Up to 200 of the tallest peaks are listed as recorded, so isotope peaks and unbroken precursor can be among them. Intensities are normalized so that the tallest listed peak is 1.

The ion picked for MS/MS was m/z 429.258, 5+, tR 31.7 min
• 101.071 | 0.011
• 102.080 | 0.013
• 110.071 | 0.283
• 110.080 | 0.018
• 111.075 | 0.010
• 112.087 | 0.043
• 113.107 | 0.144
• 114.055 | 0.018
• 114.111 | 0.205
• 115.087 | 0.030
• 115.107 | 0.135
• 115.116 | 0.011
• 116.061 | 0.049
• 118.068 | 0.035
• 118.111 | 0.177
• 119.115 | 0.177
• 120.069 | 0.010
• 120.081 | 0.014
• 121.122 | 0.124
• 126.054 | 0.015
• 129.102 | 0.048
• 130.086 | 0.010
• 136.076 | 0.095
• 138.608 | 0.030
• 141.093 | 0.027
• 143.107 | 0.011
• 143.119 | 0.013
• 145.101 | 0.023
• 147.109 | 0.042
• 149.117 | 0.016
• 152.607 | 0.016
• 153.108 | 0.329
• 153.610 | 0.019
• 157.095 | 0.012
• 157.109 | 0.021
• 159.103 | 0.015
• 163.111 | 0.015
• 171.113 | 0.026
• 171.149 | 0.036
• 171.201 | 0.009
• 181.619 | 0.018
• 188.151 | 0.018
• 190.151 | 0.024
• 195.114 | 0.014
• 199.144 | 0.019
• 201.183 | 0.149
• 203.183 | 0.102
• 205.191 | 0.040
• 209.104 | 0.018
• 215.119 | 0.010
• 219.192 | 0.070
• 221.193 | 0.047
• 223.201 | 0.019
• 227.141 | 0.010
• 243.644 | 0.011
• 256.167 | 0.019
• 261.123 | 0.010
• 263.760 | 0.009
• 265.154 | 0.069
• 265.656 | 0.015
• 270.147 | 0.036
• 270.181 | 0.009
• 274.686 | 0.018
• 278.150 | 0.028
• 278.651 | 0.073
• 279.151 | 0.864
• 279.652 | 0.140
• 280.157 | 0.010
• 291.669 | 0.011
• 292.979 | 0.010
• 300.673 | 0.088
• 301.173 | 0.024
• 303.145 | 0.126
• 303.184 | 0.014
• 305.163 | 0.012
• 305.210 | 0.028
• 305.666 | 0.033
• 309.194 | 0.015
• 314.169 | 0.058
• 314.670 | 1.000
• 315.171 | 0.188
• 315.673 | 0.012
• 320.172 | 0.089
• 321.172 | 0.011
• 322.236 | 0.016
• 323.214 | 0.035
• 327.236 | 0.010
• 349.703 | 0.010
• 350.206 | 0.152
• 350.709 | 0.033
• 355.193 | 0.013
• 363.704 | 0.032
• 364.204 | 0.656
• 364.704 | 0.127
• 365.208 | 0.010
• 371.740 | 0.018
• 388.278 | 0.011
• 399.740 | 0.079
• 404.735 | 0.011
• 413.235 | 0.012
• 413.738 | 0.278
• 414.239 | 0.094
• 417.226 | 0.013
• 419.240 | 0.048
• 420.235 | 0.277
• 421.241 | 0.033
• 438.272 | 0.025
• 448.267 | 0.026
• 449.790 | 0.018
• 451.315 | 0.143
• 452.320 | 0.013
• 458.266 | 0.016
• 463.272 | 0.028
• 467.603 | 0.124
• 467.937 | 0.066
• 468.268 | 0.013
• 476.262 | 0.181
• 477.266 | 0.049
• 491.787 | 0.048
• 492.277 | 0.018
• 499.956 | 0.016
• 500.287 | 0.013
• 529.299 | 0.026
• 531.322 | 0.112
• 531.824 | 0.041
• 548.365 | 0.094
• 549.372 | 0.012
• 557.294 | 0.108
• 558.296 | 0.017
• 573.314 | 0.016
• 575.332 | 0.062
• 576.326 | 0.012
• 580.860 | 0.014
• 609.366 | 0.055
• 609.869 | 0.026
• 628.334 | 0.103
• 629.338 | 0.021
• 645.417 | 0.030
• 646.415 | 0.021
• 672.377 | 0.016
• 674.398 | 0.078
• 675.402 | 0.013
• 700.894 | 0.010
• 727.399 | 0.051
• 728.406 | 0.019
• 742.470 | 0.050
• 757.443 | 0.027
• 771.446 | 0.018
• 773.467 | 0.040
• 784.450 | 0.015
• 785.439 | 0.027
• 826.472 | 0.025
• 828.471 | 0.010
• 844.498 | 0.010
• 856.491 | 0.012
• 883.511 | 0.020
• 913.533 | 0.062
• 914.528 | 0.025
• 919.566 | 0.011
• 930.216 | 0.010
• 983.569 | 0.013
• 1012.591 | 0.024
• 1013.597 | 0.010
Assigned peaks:
- y1, 451.315
- y2, 548.365
- y2++, 274.686
- y3, 645.417
- y3++, 323.214
- y4, 742.470
- y4++, 371.740
- y5++, 449.790
- y6++, 531.322
- y7++, 580.860
- y8++, 609.366
- b1, 420.235
- b2, 557.294
- b2++, 279.151
- b3, 628.334
- b3++, 314.670
- b4, 727.399
- b4++, 364.204
- b5, 826.472
- b5++, 413.738
- b6++, 463.272
- b7++, 491.787
- b10++, 700.894
- b10+++, 467.603
- b11+++, 499.956
- b2-H2O++, 270.147
- b3-H2O++, 305.666
- b4-H2O++, 355.193
- b5-H2O++, 404.735
- a2, 529.299
- internal VG-CO, 129.102
- internal VG, 157.095
- internal AV, 171.113
- internal VV-CO, 171.149
- internal VV, 199.144
- internal HA, 209.104
- internal AVV, 270.181
- internal YR, 320.172
- internal VYR, 419.240
- internal RPPP, 448.267
- internal GVYR, 476.262
- imm H, 110.071
- imm R-NH3, 112.087
- imm Y, 136.076
- whole tag, 305.210
- reporter ion, 113.107
- reporter ion, 114.111
- reporter ion, 115.107
- reporter ion, 115.116
- reporter ion, 118.111
- reporter ion, 119.115
- reporter ion, 121.122
- imm H 13C, 111.075
- b2++ 13C, 279.652
- b2++ 13C2, 280.157
- b3++ 13C, 315.171
- b3++ 13C2, 315.673
- internal YR 13C, 321.172
- b4++ 13C, 364.704
- b4++ 13C2, 365.208
- b5++ 13C, 414.239
- b1 13C, 421.241
- y1 13C, 452.320
- b10+++ 13C, 467.937
- b10+++ 13C2, 468.268
- internal GVYR 13C, 477.266
- b11+++ 13C, 500.287
- y6++ 13C, 531.824
- y2 13C, 549.372
- b2 13C, 558.296
- y8++ 13C, 609.869
- b3 13C, 629.338
- y3 13C, 646.415
- b4 13C, 728.406
Putative IDs:
  (+304.21)-DHAVVVGVYRPPPK(+304.21)	0.99
Chemical formula: C85[13C]14H160N26[15N]2O24; Calculated monoisotopic mass: 2141.2571 Da; Intensity explained: 71%; Bonds covered: 13 of 13; Protein: Fibrillarin (FBL, A0A452FJT7); Protein positions: 317-330; Species: Capra hircus; Measured neutral mass: 2141.254 Da

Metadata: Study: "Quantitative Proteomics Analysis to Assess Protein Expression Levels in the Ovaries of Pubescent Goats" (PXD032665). The sample was obtained from Capra hircus. The proteins had been digested by trypsin. The experiment used Q Exactive HF as its mass spectrometer.